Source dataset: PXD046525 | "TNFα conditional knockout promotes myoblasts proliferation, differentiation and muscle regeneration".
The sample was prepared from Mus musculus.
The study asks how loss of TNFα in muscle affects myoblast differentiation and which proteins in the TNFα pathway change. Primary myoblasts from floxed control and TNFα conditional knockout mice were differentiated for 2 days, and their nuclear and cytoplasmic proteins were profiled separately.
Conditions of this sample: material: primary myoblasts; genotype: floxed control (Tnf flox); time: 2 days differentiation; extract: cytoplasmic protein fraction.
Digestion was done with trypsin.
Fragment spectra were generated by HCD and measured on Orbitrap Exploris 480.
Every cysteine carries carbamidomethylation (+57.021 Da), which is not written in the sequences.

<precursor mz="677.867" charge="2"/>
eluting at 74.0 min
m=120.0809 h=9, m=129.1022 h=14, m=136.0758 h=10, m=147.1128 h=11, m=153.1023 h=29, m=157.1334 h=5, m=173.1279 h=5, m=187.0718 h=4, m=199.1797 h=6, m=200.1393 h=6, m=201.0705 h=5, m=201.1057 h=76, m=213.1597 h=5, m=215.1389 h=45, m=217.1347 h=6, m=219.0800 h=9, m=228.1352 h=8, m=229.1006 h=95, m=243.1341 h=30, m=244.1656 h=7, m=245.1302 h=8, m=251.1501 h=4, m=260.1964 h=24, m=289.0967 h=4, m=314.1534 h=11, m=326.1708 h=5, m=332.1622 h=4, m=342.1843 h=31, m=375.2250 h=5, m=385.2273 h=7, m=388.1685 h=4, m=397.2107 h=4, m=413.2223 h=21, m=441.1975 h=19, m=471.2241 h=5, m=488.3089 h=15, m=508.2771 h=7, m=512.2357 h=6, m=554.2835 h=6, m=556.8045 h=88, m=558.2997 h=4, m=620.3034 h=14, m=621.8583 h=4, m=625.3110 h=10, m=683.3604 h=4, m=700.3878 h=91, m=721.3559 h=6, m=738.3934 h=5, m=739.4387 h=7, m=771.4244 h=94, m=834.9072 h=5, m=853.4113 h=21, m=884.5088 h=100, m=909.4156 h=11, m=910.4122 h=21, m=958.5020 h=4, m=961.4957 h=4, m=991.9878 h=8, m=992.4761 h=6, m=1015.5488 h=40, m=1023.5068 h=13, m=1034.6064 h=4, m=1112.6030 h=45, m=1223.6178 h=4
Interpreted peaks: 147.1128 -> y1; 260.1964 -> y2; 375.2250 -> y3; 488.3089 -> y4; 700.3878 -> y6; 771.4244 -> y7; 884.5088 -> y8; 1015.5488 -> y9; 508.2771 -> y9(2+); 1112.6030 -> y10; 556.8045 -> y10(2+); 243.1341 -> b2; 471.2241 -> b4; 129.1022 -> y1-18; 683.3604 -> y6-17; 342.1843 -> y6-17(2+); 215.1389 -> a2; 201.1057 -> PM-28 internal; 217.1347 -> MI-28 internal; 229.1006 -> PM internal; 245.1302 -> MI internal; 326.1708 -> PDL internal; 397.2107 -> IAPD internal; 413.2223 -> PMIA internal; 441.1975 -> PDLD internal; 554.2835 -> PDLDL internal
Peptide call: LEPMIAPDLDLK (very strong)
Mods: none
Monoisotopic mass: 1353.7214 Da
Matched intensity: 75%
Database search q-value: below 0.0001